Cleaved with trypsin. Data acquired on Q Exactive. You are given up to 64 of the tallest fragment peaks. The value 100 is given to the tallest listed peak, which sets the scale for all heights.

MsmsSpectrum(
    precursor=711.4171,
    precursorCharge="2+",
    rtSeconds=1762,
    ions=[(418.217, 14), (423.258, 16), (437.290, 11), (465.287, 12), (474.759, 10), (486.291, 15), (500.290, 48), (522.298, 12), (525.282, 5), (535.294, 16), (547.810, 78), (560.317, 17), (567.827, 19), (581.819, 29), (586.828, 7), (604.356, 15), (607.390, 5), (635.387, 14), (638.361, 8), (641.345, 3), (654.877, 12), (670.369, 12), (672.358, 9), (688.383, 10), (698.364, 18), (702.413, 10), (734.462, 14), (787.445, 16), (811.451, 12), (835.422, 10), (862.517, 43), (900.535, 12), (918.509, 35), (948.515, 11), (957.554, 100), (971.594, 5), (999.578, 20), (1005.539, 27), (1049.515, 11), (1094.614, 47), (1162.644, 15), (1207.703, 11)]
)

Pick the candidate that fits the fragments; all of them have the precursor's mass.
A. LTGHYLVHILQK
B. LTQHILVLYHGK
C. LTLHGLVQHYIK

The peptide is LTLHGLVQHYIK (C). The b and y ion matches total 4 for A, 4 for B and 21 for C.

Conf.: 99%
Annotation: y3+ = 423.258, y4+ = 560.317, y5+ = 688.383, y6+ = 787.445, y7+ = 900.535, y8+ = 957.554, y9+ = 1094.614, y9++ = 547.810, y10+ = 1207.703, y10++ = 604.356, y11++ = 654.877, b4+ = 465.287, b5+ = 522.298, b6+ = 635.387, b7+ = 734.462, b8+ = 862.517, b9+ = 999.578, b9++ = 500.290, b10+ = 1162.644, b10++ = 581.819, b11++ = 638.361, a4+ = 437.290, prec-H2O++ = 702.413